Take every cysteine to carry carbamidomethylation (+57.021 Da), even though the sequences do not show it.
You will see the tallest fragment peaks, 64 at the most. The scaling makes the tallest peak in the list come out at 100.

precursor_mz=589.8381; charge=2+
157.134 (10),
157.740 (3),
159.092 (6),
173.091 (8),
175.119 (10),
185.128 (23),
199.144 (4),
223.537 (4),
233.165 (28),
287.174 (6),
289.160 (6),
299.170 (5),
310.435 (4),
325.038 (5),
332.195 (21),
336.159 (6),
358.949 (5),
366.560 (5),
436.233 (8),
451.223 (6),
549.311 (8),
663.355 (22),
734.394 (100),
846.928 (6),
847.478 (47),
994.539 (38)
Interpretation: LAFIANLFNR
Estimated confidence: 99%
PTMs: none | Calculated monoisotopic mass: 1177.6608 Da | Mass error: +0.7 ppm | Share of listed intensity explained: 76% | Source protein: Plastin-2 (LCP1, P13796) | Residues whose order the peaks leave open: L1-A2
Annotated peaks: a2 at 157.134, y1 at 175.119, b2 at 185.128, y2 at 289.160, int(IAN) at 299.170, b3 at 332.195, y3 at 436.233, y4 at 549.311, y5 at 663.355, y6 at 734.394, y7 at 847.478, y8 at 994.539

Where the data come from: Source species: Homo sapiens. Conditions of this sample: material: monocyte culture supernatant (secretome); method: SDS-PAGE in-gel digest, nanoLC-MS/MS Q Exactive HCD, label-free. The fragments were produced by HCD.